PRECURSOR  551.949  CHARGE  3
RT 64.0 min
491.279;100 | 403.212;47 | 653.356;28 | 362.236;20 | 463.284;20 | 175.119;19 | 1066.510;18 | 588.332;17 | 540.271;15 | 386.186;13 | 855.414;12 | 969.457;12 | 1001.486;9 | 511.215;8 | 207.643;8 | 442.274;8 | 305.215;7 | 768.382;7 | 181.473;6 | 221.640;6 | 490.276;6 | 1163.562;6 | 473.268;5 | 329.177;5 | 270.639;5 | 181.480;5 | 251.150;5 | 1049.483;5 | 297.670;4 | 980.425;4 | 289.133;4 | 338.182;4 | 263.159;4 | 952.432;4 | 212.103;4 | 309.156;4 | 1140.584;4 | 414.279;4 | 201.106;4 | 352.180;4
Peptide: (+304.21)-GEPPNSDLHPMR
Assignment confidence: confident, 99%
Modifications: a TMTpro tag on the N-terminus
Elemental formula: C64[13C]7H113N19[15N]2O22S
Calculated monoisotopic mass: 1652.8265 Da
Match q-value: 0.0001
Precursor neutral mass: 1652.825 Da
Stretches of unproven order: P10-M11
Interpreted peaks: 175.12 (y1) | 212.10 (PN internal) | 251.15 (LH internal) | 270.64 (y4²⁺) | 289.13 (y2-NH3) | 305.22 (tag ion) | 309.16 (PPN internal) | 362.24 (b1) | 386.19 (y3-NH3) | 403.21 (y3) | 463.28 (a2) | 473.27 (b2-H2O) | 491.28 (b2) | 511.22 (PPNSD internal) | 540.27 (y4) | 588.33 (b3) | 653.36 (y5) | 768.38 (y6) | 855.41 (y7) | 952.43 (y8-NH3) | 969.46 (y8) | 1001.49 (b7) | 1049.48 (y9-NH3) | 1066.51 (y9) | 1163.56 (y10)

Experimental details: The study's record names Homo sapiens and Mus musculus. The sample: run type: fraction series; material: hippocampus; tmt channels: wild type and Crbn knockout mice (4 each); fraction: 14. Protease used: trypsin. Precursors were fragmented using HCD; instrument: Orbitrap Eclipse.